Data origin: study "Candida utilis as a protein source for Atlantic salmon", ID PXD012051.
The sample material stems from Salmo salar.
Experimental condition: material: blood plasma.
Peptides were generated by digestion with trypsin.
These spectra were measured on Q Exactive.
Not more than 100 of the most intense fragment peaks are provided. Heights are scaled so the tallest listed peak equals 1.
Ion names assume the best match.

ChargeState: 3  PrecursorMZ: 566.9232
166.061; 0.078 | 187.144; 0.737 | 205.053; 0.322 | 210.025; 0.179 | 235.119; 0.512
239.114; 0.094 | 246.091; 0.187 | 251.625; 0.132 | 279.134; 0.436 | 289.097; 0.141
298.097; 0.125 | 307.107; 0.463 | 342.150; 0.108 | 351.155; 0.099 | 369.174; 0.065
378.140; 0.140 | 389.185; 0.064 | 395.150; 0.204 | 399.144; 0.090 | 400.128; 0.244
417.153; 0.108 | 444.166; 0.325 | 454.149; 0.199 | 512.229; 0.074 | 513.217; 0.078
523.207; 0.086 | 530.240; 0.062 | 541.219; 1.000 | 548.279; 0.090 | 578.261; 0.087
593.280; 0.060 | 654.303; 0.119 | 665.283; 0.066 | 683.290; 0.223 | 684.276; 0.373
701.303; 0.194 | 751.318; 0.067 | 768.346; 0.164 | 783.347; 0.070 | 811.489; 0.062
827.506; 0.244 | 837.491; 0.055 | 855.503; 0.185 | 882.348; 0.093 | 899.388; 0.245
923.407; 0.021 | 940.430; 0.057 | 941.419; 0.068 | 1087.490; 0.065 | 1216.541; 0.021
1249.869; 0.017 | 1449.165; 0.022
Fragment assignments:
307.107	y2+ +C[Carbamidomethyl]Q
444.166	y3+ +H
541.219	y4+ +P
654.303	y5+ +L
768.346	y6+ +N
899.388	y7+ +M
417.153	b3+ +QQC[Carbamidomethyl]
530.240	b4+ +I
701.303	b6+ +NG
289.097	y2-H2O+
523.207	y4-H2O+
751.318	y6-NH3+
239.114	b2-H2O+
399.144	b3-H2O+
400.128	b3-NH3+
512.229	b4-H2O+
513.217	b4-NH3+
683.290	b6-H2O+
684.276	b6-NH3+
783.347	b7-NH3+
235.119	internal-PH
246.091	internal-MN
298.097	internal-HC[Carbamidomethyl]
395.150	internal-PHC[Carbamidomethyl]
Best hit: QQC[Carbamidomethyl]INGVMNLPHC[Carbamidomethyl]Q (firm)
Mods: carbamidomethylation on C3 and carbamidomethylation on C13
Precursor mass error: +2.4 ppm
Explained intensity: 58%
Cleavages seen: 9 of 13
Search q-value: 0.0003
From protein: Complement factor H (cfhl5, A0ABM3CBB4)
Protein positions: 402-415
Observed mass: 1697.748 Da
Stretches of unproven order: Q1-C3, N5-G6, C13-Q14